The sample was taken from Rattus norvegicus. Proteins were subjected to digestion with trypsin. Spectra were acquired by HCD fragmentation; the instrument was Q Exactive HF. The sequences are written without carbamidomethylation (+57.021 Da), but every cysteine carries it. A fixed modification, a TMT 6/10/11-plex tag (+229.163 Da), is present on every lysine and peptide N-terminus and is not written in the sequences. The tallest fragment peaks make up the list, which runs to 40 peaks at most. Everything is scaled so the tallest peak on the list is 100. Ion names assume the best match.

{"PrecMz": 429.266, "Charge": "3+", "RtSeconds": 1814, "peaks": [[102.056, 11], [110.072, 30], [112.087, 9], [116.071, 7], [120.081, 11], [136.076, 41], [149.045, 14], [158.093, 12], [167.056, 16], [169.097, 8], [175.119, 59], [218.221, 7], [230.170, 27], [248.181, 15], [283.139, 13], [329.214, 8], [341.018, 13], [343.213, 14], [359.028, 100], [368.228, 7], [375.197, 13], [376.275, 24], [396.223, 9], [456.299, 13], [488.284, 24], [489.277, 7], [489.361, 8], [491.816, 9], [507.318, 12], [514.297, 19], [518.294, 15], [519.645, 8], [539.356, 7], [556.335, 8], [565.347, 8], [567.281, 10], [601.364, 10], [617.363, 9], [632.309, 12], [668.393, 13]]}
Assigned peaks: 102.056 is immonium E, 112.087 is immonium R-NH3, 158.093 is y1-NH3, 175.119 is y1, 230.170 is cleaved tag, 343.213 is b4++, 375.197 is y3, 456.299 is b6++, 488.284 is y4, 491.816 is b7++, 539.356 is b3-NH3, 556.335 is b8++, 601.364 is y5, 668.393 is b4-NH3
Putative peptide: RGLEILAER (prob. 99%)
Chemical formula: C53[13C]4H101N16[15N]O16 | Bond coverage: 5 of 8 | Organism: Rattus norvegicus | Precursor neutral mass: 1284.776 Da | Residues the ladder does not order: R1-E4